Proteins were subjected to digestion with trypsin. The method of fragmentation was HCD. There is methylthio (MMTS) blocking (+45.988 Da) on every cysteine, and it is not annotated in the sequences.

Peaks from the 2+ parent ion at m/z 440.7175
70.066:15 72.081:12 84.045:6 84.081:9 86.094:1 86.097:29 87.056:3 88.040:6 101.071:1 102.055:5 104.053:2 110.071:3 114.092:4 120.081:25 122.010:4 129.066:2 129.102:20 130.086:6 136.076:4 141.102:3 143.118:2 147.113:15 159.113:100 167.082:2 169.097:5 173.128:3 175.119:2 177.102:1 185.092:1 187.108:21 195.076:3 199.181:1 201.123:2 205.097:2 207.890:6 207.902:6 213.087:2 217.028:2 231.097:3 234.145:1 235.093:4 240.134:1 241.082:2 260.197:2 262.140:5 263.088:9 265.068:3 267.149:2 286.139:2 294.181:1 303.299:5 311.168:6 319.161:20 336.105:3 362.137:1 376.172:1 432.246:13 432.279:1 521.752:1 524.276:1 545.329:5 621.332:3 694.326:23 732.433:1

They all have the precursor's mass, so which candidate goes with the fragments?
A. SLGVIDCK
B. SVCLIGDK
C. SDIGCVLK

B fits best.

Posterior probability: 0.99
Peaks accounted for: [(147.11, "y(1)"), (262.14, "y(2)"), (319.16, "y(3)"), (432.25, "y(4)"), (545.33, "y(5)"), (694.33, "y(6)"), (187.11, "b(2)"), (336.11, "b(3)"), (129.10, "y(1)-H2O"), (130.09, "y(1)-NH3"), (169.10, "b(2)-H2O"), (159.11, "a(2)"), (235.09, "int(CL-CO)"), (263.09, "int(CL)"), (286.14, "int(IGD)"), (376.17, "int(CLI)"), (72.08, "Imm-V"), (84.08, "Imm-K-NH3"), (86.10, "Imm-L/I"), (88.04, "Imm-D")]